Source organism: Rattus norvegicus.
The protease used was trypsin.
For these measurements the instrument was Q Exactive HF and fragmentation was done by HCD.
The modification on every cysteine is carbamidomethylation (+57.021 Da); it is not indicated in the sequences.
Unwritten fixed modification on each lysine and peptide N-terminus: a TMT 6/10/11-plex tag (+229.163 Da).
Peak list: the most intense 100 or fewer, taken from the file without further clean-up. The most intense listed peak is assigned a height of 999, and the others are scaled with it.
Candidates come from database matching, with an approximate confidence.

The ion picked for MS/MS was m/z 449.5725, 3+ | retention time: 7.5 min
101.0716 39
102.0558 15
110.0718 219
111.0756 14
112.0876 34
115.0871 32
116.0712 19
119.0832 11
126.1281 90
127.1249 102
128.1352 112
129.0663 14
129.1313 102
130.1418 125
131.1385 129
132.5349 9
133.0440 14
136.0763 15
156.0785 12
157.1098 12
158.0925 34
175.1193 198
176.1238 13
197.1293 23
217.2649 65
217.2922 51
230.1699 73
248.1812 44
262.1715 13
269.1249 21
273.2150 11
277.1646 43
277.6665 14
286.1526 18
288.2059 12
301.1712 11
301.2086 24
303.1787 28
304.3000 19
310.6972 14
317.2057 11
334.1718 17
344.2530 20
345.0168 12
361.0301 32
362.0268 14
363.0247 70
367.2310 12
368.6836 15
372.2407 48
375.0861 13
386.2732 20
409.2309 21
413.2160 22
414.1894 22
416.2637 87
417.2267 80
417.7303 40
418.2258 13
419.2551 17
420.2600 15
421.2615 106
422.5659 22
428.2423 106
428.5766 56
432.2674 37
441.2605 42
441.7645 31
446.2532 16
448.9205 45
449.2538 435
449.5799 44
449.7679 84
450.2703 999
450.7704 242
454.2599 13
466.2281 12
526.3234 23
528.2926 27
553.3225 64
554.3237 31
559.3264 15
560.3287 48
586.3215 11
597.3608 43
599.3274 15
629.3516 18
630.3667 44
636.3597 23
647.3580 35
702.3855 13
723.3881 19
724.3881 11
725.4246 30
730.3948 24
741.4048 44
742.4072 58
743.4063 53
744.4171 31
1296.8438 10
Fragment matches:
175.1193	y1 +R
303.1787	y2 +Q
416.2637	y3 +L
553.3225	y4 +H
277.1646	y4^2
432.2674	b2 +TT
560.3287	b3 +Q
647.3580	b4 +S
466.2281	b6^2 +M(ox)H
157.1098	y1-H2O
158.0925	y1-NH3
286.1526	y2-NH3
636.3597	y5-CH4SO
723.3881	y6-CH4SO
629.3516	b4-H2O
730.3948	b5-CH4SO
428.2423	parent-CH4SO^3
101.0716	imm(Q)
110.0718	imm(H)
112.0876	imm(R-NH3)
230.1699	cleaved tag
126.1281	tag reporter
127.1249	tag reporter
128.1352	tag reporter
129.1313	tag reporter
130.1418	tag reporter
131.1385	tag reporter
111.0756	imm(H) 13C
176.1238	y1 13C
277.6665	y4^2 13C
428.5766	parent-CH4SO^3 13C
554.3237	y4 13C
724.3881	y6-CH4SO 13C
Proposed sequence: TTQSM(ox)HLQR, almost certain
Mods: oxidation on M5
Formula: C52[13C]4H96N17[15N]O18S
Theoretical neutral mass: 1345.6975 Da
Mass error: -1.4 ppm
Intensity explained: 36%
Bond coverage: 7 of 8
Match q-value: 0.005
Taxon: Rattus norvegicus
Order taken from the database: T1-T2